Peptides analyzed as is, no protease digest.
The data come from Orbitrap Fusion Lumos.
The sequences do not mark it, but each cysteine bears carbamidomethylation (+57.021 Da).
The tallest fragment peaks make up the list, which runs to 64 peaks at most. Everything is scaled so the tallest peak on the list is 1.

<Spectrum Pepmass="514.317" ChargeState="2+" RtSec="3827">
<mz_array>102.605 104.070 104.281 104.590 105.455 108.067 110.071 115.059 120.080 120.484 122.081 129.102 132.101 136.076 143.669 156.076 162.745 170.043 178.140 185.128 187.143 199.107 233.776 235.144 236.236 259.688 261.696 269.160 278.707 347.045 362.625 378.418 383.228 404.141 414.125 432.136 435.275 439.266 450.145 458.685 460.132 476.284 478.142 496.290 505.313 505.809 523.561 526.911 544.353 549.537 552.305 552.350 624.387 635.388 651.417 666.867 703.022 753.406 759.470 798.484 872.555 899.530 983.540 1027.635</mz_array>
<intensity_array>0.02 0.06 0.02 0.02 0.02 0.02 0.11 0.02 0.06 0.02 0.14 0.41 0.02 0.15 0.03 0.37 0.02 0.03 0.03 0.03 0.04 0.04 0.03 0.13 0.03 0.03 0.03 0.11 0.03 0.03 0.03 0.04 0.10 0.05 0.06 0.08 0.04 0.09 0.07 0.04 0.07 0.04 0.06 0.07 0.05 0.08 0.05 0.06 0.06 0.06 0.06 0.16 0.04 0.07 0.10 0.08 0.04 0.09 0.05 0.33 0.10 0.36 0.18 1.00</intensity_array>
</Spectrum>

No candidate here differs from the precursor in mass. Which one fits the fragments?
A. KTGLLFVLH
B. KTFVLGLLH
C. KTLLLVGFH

Answer: B
Matched b and y ion counts: 6 for A, 10 for B and 4 for C.

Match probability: 0.99
Peak assignments: 110.071 -> imm(H), 120.080 -> imm(F), 156.076 -> y(1), 269.160 -> y(2), 439.266 -> y(4), 476.284 -> b(4), 505.313 -> precursor-H2O^2, 505.809 -> precursor-NH3^2, 552.350 -> y(5), 651.417 -> y(6), 759.470 -> b(7), 798.484 -> y(7), 872.555 -> b(8), 899.530 -> y(8)